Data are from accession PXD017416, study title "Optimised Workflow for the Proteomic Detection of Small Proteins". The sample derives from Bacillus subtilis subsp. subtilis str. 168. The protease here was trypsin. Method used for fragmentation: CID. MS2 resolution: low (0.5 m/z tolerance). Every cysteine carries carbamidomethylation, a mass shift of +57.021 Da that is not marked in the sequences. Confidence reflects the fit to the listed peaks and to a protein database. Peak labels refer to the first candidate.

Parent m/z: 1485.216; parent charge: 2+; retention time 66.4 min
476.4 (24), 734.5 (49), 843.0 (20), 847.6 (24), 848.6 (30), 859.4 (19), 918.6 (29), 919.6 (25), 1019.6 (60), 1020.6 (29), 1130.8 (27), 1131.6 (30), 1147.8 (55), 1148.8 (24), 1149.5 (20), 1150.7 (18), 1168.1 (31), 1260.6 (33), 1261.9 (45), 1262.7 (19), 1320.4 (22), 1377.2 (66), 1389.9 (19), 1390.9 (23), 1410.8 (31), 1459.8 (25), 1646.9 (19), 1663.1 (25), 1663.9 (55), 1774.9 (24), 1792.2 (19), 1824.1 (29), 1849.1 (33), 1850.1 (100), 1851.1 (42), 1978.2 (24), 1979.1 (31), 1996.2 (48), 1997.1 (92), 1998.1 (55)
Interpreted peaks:
m/z 1019.6: y9
m/z 1147.8: y10
m/z 734.5: y6
m/z 1996.2: y17
m/z 1849.1: y16
m/z 1260.6: y11
m/z 1020.6: y9 13C
m/z 918.6: y8
m/z 1130.8: y10-NH3
m/z 1663.1: y14
m/z 1459.8: y13-NH3
m/z 847.6: y7
m/z 1148.8: y10 13C
m/z 476.4: y4
m/z 1978.2: y17-H2O
m/z 1774.9: y15-NH3
m/z 1792.2: y15
m/z 1389.9: y12
Sequences that fit:
- AFINGNTGVVFGEWSEIQTAIEENQSK with an M+1 precursor (prob. 30%)
- AFIN(+0.98)GNTGVVFGEWSEIQTAIEENQSK (prob. 25%)
- AFINGNTGVVFGEWSEIQ(+0.98)TAIEENQSK (prob. 20%)
- AFINGN(+0.98)TGVVFGEWSEIQTAIEENQSK (prob. 10%)
Precursor neutral mass: 2968.417 Da (M+1 peak)